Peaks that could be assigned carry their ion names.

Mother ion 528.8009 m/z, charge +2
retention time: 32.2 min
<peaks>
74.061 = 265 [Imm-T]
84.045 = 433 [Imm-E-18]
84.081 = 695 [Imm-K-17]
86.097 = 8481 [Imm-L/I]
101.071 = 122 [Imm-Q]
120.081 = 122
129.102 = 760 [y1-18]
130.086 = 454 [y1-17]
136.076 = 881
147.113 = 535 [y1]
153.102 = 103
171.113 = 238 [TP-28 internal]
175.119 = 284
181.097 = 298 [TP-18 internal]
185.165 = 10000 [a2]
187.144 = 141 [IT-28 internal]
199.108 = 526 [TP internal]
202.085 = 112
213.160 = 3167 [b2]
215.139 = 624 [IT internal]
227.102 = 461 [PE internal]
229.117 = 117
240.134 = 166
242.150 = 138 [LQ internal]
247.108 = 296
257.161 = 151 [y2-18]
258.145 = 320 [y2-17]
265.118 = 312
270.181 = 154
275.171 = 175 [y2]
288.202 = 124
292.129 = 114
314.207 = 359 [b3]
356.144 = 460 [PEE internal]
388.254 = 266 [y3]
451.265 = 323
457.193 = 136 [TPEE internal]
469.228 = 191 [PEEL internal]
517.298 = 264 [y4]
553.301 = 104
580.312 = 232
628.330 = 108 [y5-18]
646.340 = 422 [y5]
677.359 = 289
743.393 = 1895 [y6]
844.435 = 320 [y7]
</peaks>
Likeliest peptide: VITPEELQK
Probability correct: 99%
Mods: none
Chemical formula: C47H81N11O16
Theoretical neutral mass: 1055.5863 Da
Precursor error: +0.9 ppm
Explained intensity: 90%
Taxon: Priestia megaterium
Observed mass: 1055.587 Da

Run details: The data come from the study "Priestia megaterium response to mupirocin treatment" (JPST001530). Species of origin: Priestia megaterium NBRC 15308 = ATCC 14581. Experimental condition: strain: NBRC 15308 (ATCC 14581). Protein cleavage by trypsin. Acquisition was done on Q Exactive.